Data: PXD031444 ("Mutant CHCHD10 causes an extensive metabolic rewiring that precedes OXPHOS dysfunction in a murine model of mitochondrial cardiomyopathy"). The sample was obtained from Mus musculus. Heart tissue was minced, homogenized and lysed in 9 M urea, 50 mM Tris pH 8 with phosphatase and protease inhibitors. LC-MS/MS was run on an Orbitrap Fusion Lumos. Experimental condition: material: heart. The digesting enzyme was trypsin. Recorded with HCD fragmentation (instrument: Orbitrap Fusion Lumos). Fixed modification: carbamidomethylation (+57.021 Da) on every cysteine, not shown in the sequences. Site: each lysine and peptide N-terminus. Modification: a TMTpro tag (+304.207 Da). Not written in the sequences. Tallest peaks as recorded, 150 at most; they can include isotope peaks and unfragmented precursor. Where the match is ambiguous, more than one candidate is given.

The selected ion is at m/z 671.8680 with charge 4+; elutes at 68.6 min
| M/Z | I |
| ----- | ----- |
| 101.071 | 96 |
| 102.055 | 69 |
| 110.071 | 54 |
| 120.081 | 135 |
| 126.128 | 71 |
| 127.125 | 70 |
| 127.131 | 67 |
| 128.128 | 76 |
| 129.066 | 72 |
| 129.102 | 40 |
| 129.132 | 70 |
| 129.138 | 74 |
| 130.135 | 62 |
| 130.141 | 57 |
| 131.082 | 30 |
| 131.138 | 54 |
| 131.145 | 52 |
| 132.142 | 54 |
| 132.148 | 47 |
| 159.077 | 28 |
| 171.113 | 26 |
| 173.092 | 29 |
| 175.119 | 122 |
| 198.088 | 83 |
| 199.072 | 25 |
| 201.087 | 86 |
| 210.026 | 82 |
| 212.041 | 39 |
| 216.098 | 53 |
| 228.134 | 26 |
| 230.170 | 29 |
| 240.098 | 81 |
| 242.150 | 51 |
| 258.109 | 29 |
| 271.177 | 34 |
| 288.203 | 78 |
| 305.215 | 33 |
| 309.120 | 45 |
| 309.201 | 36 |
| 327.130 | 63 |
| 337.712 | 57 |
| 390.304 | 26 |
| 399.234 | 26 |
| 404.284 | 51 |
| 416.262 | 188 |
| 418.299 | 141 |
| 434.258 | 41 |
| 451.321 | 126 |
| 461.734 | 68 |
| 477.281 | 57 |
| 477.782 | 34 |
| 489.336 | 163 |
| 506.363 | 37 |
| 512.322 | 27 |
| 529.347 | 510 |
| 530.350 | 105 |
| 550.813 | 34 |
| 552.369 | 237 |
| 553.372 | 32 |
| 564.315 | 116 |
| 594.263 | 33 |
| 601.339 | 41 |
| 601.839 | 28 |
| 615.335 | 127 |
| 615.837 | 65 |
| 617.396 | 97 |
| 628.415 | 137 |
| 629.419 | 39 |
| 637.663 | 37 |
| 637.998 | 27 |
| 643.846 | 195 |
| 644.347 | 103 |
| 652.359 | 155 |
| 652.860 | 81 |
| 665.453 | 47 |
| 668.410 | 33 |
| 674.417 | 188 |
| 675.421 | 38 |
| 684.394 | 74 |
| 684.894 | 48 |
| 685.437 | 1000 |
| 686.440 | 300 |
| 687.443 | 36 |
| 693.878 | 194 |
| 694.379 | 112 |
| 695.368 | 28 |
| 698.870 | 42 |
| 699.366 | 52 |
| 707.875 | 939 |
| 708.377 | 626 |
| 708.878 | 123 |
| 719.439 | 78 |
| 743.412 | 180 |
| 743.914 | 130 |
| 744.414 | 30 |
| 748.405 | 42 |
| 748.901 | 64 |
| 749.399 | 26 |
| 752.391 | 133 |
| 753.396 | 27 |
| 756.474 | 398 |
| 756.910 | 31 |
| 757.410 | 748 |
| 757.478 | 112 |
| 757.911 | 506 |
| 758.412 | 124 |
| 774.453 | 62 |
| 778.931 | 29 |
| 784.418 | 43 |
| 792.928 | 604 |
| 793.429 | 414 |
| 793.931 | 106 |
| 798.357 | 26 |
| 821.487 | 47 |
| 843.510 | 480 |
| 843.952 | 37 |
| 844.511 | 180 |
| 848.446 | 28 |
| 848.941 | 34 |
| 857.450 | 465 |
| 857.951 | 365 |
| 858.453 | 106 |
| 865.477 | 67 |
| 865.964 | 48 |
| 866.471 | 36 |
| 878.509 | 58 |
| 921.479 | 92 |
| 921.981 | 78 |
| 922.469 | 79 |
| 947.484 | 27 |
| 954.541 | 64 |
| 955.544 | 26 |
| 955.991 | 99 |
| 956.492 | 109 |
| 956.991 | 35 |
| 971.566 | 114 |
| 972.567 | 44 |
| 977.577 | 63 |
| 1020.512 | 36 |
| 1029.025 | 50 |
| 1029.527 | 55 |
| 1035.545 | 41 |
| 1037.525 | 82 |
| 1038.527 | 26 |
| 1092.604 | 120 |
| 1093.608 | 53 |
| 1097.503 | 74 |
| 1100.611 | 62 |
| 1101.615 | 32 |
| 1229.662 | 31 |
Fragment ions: y1 = 175.119, y2 = 288.203, y3 = 416.262, y4 = 529.347, y5 = 628.415, y6 = 685.437, y7 = 756.474, y8 = 843.510, y9 = 971.566, y10 = 1100.611, y10²⁺ = 550.813, b1 = 418.299, b2 = 489.336, b3 = 617.396, b4 = 674.417, b5 = 821.487, b6 = 878.509, b7 = 977.577, b8 = 1092.604, b9 = 1229.662, b9²⁺ = 615.335, b10²⁺ = 643.846, b11²⁺ = 707.875, b12²⁺ = 757.410, b13²⁺ = 792.928, b14²⁺ = 857.450, b15²⁺ = 921.479, b18²⁺ = 1029.025, y2-NH3 = 271.177, y3-NH3 = 399.234, y4-NH3 = 512.322, y6-NH3 = 668.410, y9-NH3 = 954.541, y9-H2O²⁺ = 477.281, b11-H2O²⁺ = 698.870, b11-NH3²⁺ = 699.366, b12-H2O²⁺ = 748.405, b12-NH3²⁺ = 748.901, b13-NH3²⁺ = 784.418, b14-H2O²⁺ = 848.446, b14-NH3²⁺ = 848.941, b16-H2O²⁺ = 955.991, b18-NH3²⁺ = 1020.512, a1 = 390.304, int AG = 129.066, int SA-CO = 131.082, int SA = 159.077, int VA = 171.113, int AE-CO = 173.092, int QS-H2O = 198.088, int AE = 201.087, int QS = 216.098, int QV = 228.134, int EQ-H2O = 240.098, int LQ = 242.150, int EQ = 258.109, imm. Q = 101.071, imm. E = 102.055, imm. H = 110.071, imm. F = 120.081, whole tag = 305.215, tag reporter = 126.128, tag reporter = 127.125, tag reporter = 127.131, tag reporter = 128.128, tag reporter = 129.132, tag reporter = 129.138, tag reporter = 130.135, tag reporter = 130.141, tag reporter = 131.138, tag reporter = 131.145, tag reporter = 132.142, tag reporter = 132.148, y9-H2O²⁺ iso1 = 477.782, y4 iso1 = 530.350, b9²⁺ iso1 = 615.837, y5 iso1 = 629.419, b10²⁺ iso1 = 644.347, b4 iso1 = 675.421, y6 iso1 = 686.440, y6 iso2 = 687.443, b11²⁺ iso1 = 708.377, b11²⁺ iso2 = 708.878, b12-NH3²⁺ iso1 = 749.399, y7 iso1 = 757.478, b12²⁺ iso1 = 757.911, b12²⁺ iso2 = 758.412, b13²⁺ iso1 = 793.429, b13²⁺ iso2 = 793.931, y8 iso1 = 844.511, b14²⁺ iso1 = 857.951, b14²⁺ iso2 = 858.453, b15²⁺ iso1 = 921.981, y9-NH3 iso1 = 955.544, b16-H2O²⁺ iso1 = 956.492, b16-H2O²⁺ iso2 = 956.991, y9 iso1 = 972.567, b18²⁺ iso1 = 1029.527, b8 iso1 = 1093.608, y10 iso1 = 1101.615
ID: LAQGFGVDHGQVAEQSAGVLQLR (confidence 99%)
Monoisotopic mass: 2683.4367 Da | Precursor error: +2.3 ppm | Intensity explained: 81% | Cleavages seen: 22 of 22 | Species: Mus musculus